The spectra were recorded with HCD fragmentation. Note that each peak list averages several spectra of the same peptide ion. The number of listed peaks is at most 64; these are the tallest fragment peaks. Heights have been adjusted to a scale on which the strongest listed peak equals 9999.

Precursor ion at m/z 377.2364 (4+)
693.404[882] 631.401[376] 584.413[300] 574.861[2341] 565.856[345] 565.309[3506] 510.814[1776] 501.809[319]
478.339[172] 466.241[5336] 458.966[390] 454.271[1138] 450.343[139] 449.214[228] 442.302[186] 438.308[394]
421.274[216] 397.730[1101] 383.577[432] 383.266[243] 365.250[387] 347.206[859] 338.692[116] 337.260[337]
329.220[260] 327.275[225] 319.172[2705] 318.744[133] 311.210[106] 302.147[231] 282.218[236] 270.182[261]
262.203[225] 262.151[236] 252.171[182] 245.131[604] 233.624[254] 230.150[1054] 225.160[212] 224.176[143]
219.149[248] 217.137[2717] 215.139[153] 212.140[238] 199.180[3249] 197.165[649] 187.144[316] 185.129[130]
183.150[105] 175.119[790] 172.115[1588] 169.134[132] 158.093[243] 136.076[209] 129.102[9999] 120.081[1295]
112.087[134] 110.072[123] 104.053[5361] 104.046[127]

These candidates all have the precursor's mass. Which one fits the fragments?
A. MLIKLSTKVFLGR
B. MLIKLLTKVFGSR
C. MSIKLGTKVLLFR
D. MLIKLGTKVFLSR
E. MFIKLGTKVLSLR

Option B. How many b and y ions match? 9 for A, 17 for B, 2 for C, 10 for D and 2 for E.

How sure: 99%
Fragment ions: 175.12: y1, 262.15: y2, 319.17: y3, 466.24: y4, 233.62: y4++, 565.31: y5, 693.40: y6, 347.21: y6++, 397.73: y7++, 454.27: y8++, 510.81: y9++, 574.86: y10++, 383.58: y10+++, 631.40: y11++, 421.27: y11+++, 458.97: y12+++, 245.13: b2, 158.09: y1-NH3, 302.15: y3-NH3, 449.21: y4-NH3, 338.69: y6-NH3++, 501.81: y9-H2O++, 565.86: y10-H2O++, 217.14: a2, 187.14: internal LT-CO, 212.14: internal TK-H2O, 215.14: internal LT, 230.15: internal TK, 311.21: internal TKV-H2O, 329.22: internal TKV, 442.30: internal LTKV, 104.05: imm. M, 112.09: imm. R-NH3, 120.08: imm. F